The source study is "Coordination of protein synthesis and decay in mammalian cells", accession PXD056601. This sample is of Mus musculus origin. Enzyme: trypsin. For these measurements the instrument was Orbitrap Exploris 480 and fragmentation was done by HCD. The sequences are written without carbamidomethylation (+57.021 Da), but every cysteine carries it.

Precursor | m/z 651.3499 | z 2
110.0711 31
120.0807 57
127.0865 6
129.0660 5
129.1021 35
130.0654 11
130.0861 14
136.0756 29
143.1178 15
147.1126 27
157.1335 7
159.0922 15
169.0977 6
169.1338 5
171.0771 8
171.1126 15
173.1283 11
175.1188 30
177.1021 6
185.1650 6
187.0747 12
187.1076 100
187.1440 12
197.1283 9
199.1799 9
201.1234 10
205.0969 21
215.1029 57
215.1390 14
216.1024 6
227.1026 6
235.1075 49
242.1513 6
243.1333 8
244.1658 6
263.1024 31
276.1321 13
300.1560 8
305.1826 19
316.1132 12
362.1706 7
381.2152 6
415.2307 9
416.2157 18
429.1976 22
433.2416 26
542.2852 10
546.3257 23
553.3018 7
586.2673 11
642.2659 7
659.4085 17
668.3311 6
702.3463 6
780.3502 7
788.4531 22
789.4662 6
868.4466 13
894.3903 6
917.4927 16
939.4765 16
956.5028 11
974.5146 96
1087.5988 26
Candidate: DVIGEELIQGTK
Assignment confidence: 0.99
Theoretical neutral mass: 1300.6874 Da
Precursor mass error: -1.7 ppm
Explained intensity: 54%
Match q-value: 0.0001
Observed mass: 1300.685 Da
Stretches of unproven order: D1-V2, G10-T11
What each peak is: 147.11: y1, 305.18: y3, 433.24: y4, 546.33: y5, 659.41: y6, 788.45: y7, 917.49: y8, 974.51: y9, 1087.60: y10, 215.10: b2, 129.10: y1-H2O, 130.09: y1-NH3, 415.23: y4-H2O, 416.22: y4-NH3, 956.50: y9-H2O, 187.11: a2, 143.12: int(IG-CO), 171.11: int(IG), 215.14: int(EL-CO), 242.15: int(IQ), 243.13: int(EL), 300.16: int(IGE), 316.11: int(GEE), 429.20: int(IGEE)